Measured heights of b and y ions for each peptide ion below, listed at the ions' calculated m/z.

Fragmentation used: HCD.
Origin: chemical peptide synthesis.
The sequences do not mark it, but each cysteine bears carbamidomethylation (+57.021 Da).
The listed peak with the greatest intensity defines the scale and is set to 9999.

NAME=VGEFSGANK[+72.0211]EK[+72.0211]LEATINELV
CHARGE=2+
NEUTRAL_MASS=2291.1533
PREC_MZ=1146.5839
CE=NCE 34
m/z | abundance | ion
:--- | :--- | :---
286.140 | 9999 | b3
1291.616 | 8070 | b11
962.458 | 8027 | b9
1091.500 | 7699 | b10
231.170 | 5971 | y2
433.208 | 4077 | b4
157.097 | 3913 | b2
762.342 | 3847 | b8
1404.701 | 3449 | b12
646.312 | 3244 | b11^2+
648.299 | 3117 | b7
118.086 | 2810 | y1
1533.743 | 1784 | b13
520.240 | 1695 | b5
577.262 | 1265 | b6
702.854 | 839 | b12^2+
767.375 | 759 | b13^2+

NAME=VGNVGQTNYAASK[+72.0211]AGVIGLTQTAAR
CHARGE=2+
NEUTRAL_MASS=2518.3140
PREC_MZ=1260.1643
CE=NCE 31
m/z | abundance | ion
:--- | :--- | :---
817.453 | 9999 | y8
930.537 | 5566 | y9
647.347 | 4694 | y6
1157.664 | 4182 | y12
1086.627 | 3967 | y11
1444.812 | 3955 | y14
271.140 | 3164 | b3
1357.780 | 2666 | y13
175.119 | 2551 | y1
1515.849 | 2418 | y15
1586.886 | 2132 | y16
418.241 | 1998 | y4
546.299 | 1848 | y5
555.289 | 1837 | b6
370.208 | 1620 | b4
246.156 | 1548 | y2
317.193 | 1387 | y3
760.431 | 1365 | y7
770.379 | 1085 | b8
1004.480 | 1041 | b10
1029.605 | 1014 | y10
933.442 | 948 | b9
1863.992 | 920 | y18
1965.040 | 890 | y19
656.336 | 856 | b7
1749.949 | 821 | y17
1075.517 | 804 | b11
157.097 | 688 | b2
1433.702 | 457 | b14
1362.665 | 443 | b13
136.074 | 235 | imm. Y
1075.564 | 216 | y21^2+
1589.792 | 179 | b16
1162.549 | 179 | b12
1872.981 | 62 | b19
1702.876 | 53 | b17
681.836 | 36 | b13^2+
427.230 | 35 | b5
795.400 | 31 | b16^2+

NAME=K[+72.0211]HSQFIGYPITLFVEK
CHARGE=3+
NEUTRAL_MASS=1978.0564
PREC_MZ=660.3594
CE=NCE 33
m/z | abundance | ion
:--- | :--- | :---
946.561 | 9999 | y8
736.424 | 9062 | y6
870.447 | 7548 | b7
700.341 | 5449 | b5
473.784 | 3764 | y8^2+
338.182 | 3056 | b2
849.508 | 2885 | y7
522.292 | 2846 | y4
1033.510 | 2800 | b8
553.273 | 2392 | b4
813.425 | 1784 | b6
635.376 | 1393 | y5
1166.646 | 1330 | y10
375.224 | 1257 | y3
276.155 | 1111 | y2
425.214 | 688 | b3
147.113 | 607 | y1
435.727 | 537 | b7^2+
1109.624 | 452 | y9
350.674 | 301 | b5^2+
517.259 | 285 | b8^2+
277.140 | 190 | b4^2+
1243.647 | 135 | b10

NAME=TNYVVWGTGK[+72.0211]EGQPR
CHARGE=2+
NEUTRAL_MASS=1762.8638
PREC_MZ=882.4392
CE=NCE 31
m/z | abundance | ion
:--- | :--- | :---
379.161 | 9999 | b3
216.098 | 9887 | b2
1187.580 | 9843 | y10
1001.501 | 9560 | y9
1286.649 | 4726 | y11
478.230 | 4587 | b4
272.172 | 2905 | y2
944.480 | 2413 | y8
457.252 | 1709 | y4
843.432 | 1629 | y7
175.119 | 1431 | y1
1385.717 | 1393 | y12
763.377 | 1255 | b6
586.294 | 889 | y5
577.298 | 817 | b5
786.410 | 641 | y6
820.399 | 323 | b7
654.317 | 214 | b11^2+
594.294 | 191 | y10^2+
422.220 | 116 | y7^2+
501.254 | 91 | y9^2+
1492.707 | 83 | b13
1548.781 | 76 | y13
1307.627 | 68 | b11
1589.759 | 38 | b14
921.446 | 16 | b8

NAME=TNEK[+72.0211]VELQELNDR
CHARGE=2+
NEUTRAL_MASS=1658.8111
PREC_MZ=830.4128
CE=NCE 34
m/z | abundance | ion
:--- | :--- | :---
290.146 | 9999 | y2
1016.501 | 5761 | y8
216.098 | 4514 | b2
1115.569 | 4326 | y9
345.140 | 3618 | b3
175.119 | 3567 | y1
545.257 | 3220 | b4
774.374 | 1954 | y6
887.458 | 1944 | y7
1315.685 | 1843 | y10
646.315 | 1423 | y5
517.273 | 1267 | y4
644.325 | 947 | b5
404.189 | 872 | y3
1444.728 | 549 | y11
773.368 | 375 | b6
886.452 | 254 | b7